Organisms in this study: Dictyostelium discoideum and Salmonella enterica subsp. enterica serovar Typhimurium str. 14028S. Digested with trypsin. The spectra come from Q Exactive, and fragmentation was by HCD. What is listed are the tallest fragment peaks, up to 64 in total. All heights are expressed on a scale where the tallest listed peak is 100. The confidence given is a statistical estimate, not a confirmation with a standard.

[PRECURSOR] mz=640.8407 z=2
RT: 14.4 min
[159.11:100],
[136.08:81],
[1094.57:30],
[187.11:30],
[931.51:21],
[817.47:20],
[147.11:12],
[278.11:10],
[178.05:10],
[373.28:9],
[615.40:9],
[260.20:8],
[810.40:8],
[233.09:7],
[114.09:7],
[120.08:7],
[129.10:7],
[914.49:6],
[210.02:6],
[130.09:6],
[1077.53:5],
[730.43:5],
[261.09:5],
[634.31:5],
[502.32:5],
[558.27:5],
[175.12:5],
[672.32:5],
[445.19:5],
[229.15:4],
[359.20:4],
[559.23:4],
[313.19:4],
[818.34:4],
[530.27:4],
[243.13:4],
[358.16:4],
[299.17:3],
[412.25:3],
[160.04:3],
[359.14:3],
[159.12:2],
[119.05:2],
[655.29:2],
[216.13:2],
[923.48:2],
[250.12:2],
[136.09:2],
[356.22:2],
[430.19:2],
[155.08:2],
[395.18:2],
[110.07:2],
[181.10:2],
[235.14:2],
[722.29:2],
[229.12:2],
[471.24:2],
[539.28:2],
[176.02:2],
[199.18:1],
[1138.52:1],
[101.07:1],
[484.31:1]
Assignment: SVYNSDLELIK (99%)
Error: +0.7 ppm
Bond coverage: 9 of 10
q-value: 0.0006
Protein: Poly [ADP-ribose] polymerase (DDB_G0289141, Q54HY5)
Fragment ions:
129.10 y1-18
130.09 y1-17
136.08 immonium Y
147.11 y1
159.11 a2
187.11 b2
229.12 int. DL
243.13 int. LE
250.12 int. YN-28
260.20 y2
278.11 int. YN
356.22 int. LEL
358.16 int. DLE
373.28 y3
430.19 int. NSDL
445.19 int. SDLE
471.24 int. DLEL
484.31 y4-18
502.32 y4
539.28 y9-17^2
615.40 y5
730.43 y6
817.47 y7
914.49 y8-17
931.51 y8
1094.57 y9